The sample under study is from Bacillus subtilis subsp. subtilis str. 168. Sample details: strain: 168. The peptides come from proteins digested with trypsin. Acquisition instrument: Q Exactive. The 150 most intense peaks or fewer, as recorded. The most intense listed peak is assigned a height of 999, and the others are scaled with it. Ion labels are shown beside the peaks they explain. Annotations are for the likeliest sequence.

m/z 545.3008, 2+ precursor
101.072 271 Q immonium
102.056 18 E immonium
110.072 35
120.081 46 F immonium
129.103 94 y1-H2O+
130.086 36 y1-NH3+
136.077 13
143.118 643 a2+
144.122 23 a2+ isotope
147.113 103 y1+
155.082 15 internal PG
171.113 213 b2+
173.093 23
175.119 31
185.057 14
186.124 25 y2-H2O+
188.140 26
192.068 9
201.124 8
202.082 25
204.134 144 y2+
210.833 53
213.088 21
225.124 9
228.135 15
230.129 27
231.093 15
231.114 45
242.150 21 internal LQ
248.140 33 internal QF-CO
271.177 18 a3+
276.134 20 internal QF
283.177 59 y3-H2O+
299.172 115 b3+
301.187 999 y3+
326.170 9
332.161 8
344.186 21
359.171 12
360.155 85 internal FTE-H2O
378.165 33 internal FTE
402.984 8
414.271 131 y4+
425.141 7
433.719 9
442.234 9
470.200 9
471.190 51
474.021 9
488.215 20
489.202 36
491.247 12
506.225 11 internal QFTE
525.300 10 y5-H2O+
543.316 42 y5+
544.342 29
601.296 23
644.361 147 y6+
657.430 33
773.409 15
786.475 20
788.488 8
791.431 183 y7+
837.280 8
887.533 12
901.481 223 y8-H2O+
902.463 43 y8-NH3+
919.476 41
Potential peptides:
- GLQFTELPGK | confident
Mass error: +0.4 ppm | Protein: Lactate utilization protein A (lutA, O07020) | Precursor neutral mass: 1088.587 Da